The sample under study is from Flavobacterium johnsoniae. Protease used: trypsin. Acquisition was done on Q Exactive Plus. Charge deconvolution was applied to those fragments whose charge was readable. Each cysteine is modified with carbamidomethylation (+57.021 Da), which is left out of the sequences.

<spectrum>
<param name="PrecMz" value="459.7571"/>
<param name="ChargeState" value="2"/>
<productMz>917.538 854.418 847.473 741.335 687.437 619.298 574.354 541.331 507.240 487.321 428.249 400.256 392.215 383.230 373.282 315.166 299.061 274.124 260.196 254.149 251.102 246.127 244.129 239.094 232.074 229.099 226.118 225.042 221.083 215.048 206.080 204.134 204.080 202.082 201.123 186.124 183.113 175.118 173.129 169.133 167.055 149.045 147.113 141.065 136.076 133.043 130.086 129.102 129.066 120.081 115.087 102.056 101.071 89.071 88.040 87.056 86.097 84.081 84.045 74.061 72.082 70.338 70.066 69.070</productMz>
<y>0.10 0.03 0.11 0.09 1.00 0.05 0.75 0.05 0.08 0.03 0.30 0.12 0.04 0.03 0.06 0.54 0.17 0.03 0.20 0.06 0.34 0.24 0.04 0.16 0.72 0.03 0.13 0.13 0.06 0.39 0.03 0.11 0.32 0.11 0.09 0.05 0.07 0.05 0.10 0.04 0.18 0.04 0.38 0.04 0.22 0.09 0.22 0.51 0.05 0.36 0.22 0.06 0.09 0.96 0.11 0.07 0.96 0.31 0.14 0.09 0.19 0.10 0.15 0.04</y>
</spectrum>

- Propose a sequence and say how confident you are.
    ACISNLIK: 99%

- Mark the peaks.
  immonium K-NH3 84.081 | immonium L/I 86.097 | immonium N 87.056 | y1-H2O 129.102 | y1-NH3 130.086 | immonium C(cam) 133.043 | y1 147.113 | a2 204.080 | b2 232.074 | y2 260.196 | internal ISN 315.166 | y3 373.282 | internal ISNL 428.249 | y4 487.321 | y5 574.354 | y6 687.437 | y7 847.473

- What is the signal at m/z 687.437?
  The peak at m/z 687.437 belongs to y6, i.e. the last 6 residues (ISNLIK), charge 1+.

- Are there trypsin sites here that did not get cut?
  None present.

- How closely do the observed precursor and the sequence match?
  Calculated m/z 459.7575 implies an error of -0.9 ppm.